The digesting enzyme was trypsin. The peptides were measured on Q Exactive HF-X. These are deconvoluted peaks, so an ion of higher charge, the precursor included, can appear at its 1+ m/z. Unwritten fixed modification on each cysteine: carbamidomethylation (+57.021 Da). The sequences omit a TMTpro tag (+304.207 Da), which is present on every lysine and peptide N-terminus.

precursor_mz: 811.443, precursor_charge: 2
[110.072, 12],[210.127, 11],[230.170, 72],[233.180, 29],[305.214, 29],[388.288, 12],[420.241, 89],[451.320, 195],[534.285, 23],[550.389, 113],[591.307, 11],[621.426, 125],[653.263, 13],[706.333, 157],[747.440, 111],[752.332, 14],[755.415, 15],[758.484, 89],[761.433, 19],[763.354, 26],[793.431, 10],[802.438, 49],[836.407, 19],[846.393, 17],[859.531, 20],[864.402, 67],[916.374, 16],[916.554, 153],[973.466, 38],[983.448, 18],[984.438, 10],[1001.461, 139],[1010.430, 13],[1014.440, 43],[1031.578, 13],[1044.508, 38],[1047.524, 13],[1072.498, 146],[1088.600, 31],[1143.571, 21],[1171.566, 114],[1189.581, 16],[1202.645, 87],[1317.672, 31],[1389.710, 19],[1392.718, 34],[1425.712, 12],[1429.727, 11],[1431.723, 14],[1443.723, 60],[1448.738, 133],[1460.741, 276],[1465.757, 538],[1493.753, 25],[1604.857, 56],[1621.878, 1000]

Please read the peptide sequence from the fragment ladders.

Precursor at m/z 811.443 and 2+, hence neutral mass 1620.871 Da.

Starting from water plus a proton (19.018), the y series reads from the C-terminus:
y1 451.320: +432.302 = K(+304.21)
y2 550.389: +99.069 = V
y3 621.426: +71.037 = A
y4 758.484: +137.058 = H
y5 859.531: +101.047 = T
y6 916.554: +57.023 = G
y7 1031.578: +115.024 = D
y8 1088.600: +57.022 = G
y9 1202.645: +114.045 = N
Difference between MH+ and the last y ion: 419.23 = D with the terminal +304.21

b ladder, starting at 1.007 for a proton, read from the N-terminus:
b1 420.241: +419.234 = D with the terminal +304.21
b2 534.285: +114.044 = N
b3 591.307: +57.022 = G
b4 706.333: +115.026 = D
b5 763.354: +57.021 = G
b6 864.402: +101.048 = T
b7 1001.461: +137.059 = H
b8 1072.498: +71.037 = A
b9 1171.566: +99.068 = V
What is left from the last b ion to MH+ less water: 432.30 = K(+304.21)

Answer: the peptide is DNGDGTHAVK, with calculated mass 1620.872 Da.

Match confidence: 99%
Ions assigned:
451.320 y1+
550.389 y2+
621.426 y3+
758.484 y4+
859.531 y5+
916.554 y6+
1031.578 y7+
1088.600 y8+
1202.645 y9+
420.241 b1+
534.285 b2+
591.307 b3+
706.333 b4+
763.354 b5+
864.402 b6+
1001.461 b7+
1072.498 b8+
1171.566 b9+
846.393 b6-H2O+
983.448 b7-H2O+
984.438 b7-NH3+
836.407 a6+
973.466 a7+
1044.508 a8+
1143.571 a9+
802.438 parent-H2O++
1621.878 parent+
110.072 imm(H)
305.214 cleaved tag